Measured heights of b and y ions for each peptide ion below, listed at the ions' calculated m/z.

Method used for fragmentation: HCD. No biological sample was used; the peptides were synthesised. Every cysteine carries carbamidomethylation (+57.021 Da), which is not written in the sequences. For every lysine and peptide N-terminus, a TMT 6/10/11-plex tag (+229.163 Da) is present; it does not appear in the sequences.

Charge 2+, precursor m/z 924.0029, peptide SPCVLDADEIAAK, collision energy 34
317.202[100] b1
376.276[61] y1
447.313[39] y2
518.350[37] y3
631.434[24] y4
673.354[30] b4
760.477[39] y5
765.905[13] y12 2+
786.438[28] b5
875.504[15] y6
901.465[59] b6
946.541[65] y7
1061.568[26] y8
1087.529[25] b8
1174.652[26] y9
1216.572[22] b9
1329.656[25] b10
1400.693[14] b11
1530.803[43] y12

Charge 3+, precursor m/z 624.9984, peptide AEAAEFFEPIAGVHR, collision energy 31
175.119[10] y1
270.156[2] y5 2+
301.207[2] b1
312.178[5] y2
326.698[2] y6 2+
375.224[33] y7 2+
411.246[2] y3
430.250[4] b2
468.268[17] y4
501.287[10] b3
539.305[40] y5
572.324[18] b4
652.389[14] y6
701.367[82] b5
749.442[100] y7
848.435[62] b6
878.484[14] y8
995.504[10] b7
1025.553[5] y9
1124.546[12] b8

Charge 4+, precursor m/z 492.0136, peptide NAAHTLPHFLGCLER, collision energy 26
175.119[8] y1
304.162[2] y2
312.177[18] b4 2+
357.868[49] b8 3+
362.701[10] b5 2+
374.195[4] y6 2+
406.891[45] b9 3+
415.250[12] b2
417.246[6] y3
419.243[16] b6 2+
444.586[16] b10 3+
447.729[12] y7 2+
448.236[4] y11 3+
463.593[6] b11 3+
467.769[14] b7 2+
493.922[10] y12 3+
516.258[6] y8 2+
516.936[4] b12 3+
536.298[100] b8 2+
564.785[22] y9 2+
577.276[12] y4
609.833[8] b9 2+
621.327[4] y10 2+
634.298[98] y5
671.850[16] y11 2+
724.394[2] b5
740.380[8] y12 2+
747.382[53] y6
774.901[2] b12 2+
837.478[12] b6
894.450[16] y7
1128.562[2] y9

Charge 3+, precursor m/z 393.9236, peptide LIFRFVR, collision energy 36
175.119[73] y1
211.132[2] y3 2+
274.187[20] y2
289.182[4] y4 2+
343.254[100] b1
362.716[7] y5 2+
380.258[54] b4 2+
419.258[22] y6 2+
421.256[53] y3
453.792[12] b5 2+
456.338[71] b2
603.407[15] b3
724.425[3] y5
837.509[2] y6

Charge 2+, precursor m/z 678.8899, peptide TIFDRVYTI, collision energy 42
132.102[18] y1
233.150[42] y2
331.218[69] b1
431.753[76] b5 2+
444.302[96] b2
481.287[9] b6 2+
562.819[22] b7 2+
591.370[84] b3
613.343[9] b8 2+
651.382[95] y5
706.397[100] b4
766.409[11] y6
913.478[38] y7
1026.562[30] y8

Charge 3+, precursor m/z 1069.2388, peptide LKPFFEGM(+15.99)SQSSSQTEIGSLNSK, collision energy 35
343.254[16] b1
350.760[9] b2 2+
376.276[23] y1
463.308[30] y2
472.820[5] b4 2+
546.354[6] b5 2+
577.351[43] y3
610.876[20] b6 2+
639.387[19] b7 2+
690.435[20] y4
700.512[49] b2
712.904[14] b8 2+
756.420[8] b9 2+
777.467[22] y5
820.450[11] b10 2+
834.488[100] y6
863.966[8] b11 2+
907.482[4] b12 2+
944.633[5] b4
947.572[34] y7
950.998[4] b13 2+
1015.027[3] b14 2+
1076.615[26] y8
1091.702[9] b5
1130.072[3] b16 2+
1177.663[25] y9
1186.614[4] b17 2+
1220.744[17] b6
1277.766[10] b7
1305.721[6] y10
1392.753[8] y11
1479.785[7] y12
1566.817[8] y13